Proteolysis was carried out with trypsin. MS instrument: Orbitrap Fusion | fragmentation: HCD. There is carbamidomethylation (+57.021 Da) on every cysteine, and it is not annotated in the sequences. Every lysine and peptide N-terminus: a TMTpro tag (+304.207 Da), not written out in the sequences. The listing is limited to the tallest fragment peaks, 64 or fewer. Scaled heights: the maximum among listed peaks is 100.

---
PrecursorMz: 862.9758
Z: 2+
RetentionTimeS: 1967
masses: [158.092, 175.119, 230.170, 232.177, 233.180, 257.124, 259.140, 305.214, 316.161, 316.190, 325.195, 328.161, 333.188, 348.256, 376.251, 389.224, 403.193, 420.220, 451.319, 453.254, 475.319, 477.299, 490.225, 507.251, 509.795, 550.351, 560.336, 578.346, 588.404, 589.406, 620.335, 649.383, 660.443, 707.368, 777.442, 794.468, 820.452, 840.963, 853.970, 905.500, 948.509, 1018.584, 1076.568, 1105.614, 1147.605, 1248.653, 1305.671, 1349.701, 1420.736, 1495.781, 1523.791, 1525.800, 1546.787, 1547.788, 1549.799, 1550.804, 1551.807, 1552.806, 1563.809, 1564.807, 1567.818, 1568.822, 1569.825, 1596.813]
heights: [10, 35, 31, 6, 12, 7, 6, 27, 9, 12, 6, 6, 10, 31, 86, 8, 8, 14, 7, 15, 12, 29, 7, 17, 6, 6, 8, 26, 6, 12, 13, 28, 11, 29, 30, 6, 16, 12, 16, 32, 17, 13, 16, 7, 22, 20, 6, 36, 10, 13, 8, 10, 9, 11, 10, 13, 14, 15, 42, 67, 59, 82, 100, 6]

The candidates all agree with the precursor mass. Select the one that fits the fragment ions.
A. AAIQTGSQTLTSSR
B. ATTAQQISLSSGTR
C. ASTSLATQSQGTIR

Answer: B (ATTAQQISLSSGTR).

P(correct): 99%
Peak assignments: 376.25: b1; 1349.70: y13; 175.12: y1; 905.50: b6; 348.26: a1; 777.44: b5; 707.37: y7; 477.30: b2; 649.38: b4; 305.21: whole tag; 578.35: b3; 1147.61: y11; 1248.65: y12; 948.51: y9; 507.25: y5; 853.97: precursor-H2O(2+); 820.45: y8; 1076.57: y10; 420.22: y4; 1018.58: b7; 620.34: y6; 333.19: y3; 158.09: y1-NH3; 316.16: y3-NH3; 560.34: b3-H2O; 403.19: y4-NH3; 490.23: y5-NH3; 257.12: internal QQ; 1105.61: b8; 259.14: y2-NH3; 550.35: a3; 328.16: internal AQQ